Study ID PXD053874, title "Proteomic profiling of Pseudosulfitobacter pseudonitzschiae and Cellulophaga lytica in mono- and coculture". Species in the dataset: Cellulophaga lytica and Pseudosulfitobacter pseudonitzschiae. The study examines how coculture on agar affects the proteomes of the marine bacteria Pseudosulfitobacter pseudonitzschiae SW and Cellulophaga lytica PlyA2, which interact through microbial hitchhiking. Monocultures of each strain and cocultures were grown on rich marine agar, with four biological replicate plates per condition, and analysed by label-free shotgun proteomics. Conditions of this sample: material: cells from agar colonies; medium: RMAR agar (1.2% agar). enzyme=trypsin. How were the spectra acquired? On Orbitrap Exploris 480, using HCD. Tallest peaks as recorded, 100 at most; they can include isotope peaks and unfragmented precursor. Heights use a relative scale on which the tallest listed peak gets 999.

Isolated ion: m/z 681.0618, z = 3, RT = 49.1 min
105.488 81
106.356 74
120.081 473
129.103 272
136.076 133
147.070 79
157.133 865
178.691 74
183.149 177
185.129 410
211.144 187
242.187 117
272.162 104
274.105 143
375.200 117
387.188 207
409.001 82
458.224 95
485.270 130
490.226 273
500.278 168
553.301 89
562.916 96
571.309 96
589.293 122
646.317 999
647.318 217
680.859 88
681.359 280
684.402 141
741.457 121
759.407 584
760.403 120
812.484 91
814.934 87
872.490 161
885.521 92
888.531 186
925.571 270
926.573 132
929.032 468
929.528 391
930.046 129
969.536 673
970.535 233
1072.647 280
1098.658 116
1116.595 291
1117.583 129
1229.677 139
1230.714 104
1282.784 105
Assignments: y3 = 375.200 | y4 = 490.226 | y5 = 589.293 | y6 = 646.317 | y7 = 759.407 | y8 = 872.490 | y9 = 969.536 | y9^2 = 485.270 | y10 = 1116.595 | y11 = 1229.677 | y16^2 = 885.521 | y17^2 = 929.032 | b2 = 185.129 | b3 = 272.162 | b5 = 458.224 | b6 = 571.309 | b7 = 684.402 | b8 = 812.484 | b9 = 925.571 | b10 = 1072.647 | b12 = 1282.784 | y1-H2O = 129.103 | b6-H2O = 553.301 | a2 = 157.133 | int(PL-CO) = 183.149 | int(PL) = 211.144 | int(LK) = 242.187 | int(SGE) = 274.105 | int(LSGE) = 387.188 | imm(F) = 120.081 | y6+i = 647.318 | b9+i = 926.573 | y17^2+i = 929.528 | y9+i = 970.535
ID: ALSGEILKIFPLLGVDNNK
Confidence: very strong
PTMs: none; Molecular formula: C94H157N23O27; Calculated monoisotopic mass: 2040.1619 Da; Matched intensity: 81%; Backbone bonds with an ion: 14 of 18; Organism: Cellulophaga lytica; Measured neutral mass: 2040.164 Da; Order not fixed by the main ion series: A1-L2, G4-E5, N17-K19